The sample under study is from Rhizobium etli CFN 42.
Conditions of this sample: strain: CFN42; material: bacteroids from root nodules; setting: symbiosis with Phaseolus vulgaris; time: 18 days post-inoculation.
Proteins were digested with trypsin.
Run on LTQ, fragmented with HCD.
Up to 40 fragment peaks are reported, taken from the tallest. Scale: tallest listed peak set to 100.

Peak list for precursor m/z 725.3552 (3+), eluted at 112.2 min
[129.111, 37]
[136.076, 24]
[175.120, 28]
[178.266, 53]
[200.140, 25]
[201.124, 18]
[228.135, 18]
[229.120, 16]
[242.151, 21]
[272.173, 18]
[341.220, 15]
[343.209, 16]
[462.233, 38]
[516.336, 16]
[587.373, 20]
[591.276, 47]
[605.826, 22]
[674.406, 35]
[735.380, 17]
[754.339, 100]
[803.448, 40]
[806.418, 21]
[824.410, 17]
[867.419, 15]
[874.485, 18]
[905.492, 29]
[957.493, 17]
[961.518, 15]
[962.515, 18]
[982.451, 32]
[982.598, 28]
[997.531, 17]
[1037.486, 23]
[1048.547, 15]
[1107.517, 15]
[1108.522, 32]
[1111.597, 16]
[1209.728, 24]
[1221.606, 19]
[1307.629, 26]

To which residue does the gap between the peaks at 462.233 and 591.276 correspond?
The spacing of 129.043 matches glutamate (E), whose residue mass is 129.043.

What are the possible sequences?
- GEGIQHIAVGTEDIYEATDR, probability 99%

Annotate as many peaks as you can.
754.339 → y6
591.276 → y5
462.233 → y4
982.451 → y8
905.492 → b9
175.120 → y1
1307.629 → b13
136.076 → Imm-Y
806.418 → b8
228.135 → internal AVG
962.515 → b10
735.380 → b7
341.220 → internal IAVG
867.419 → y7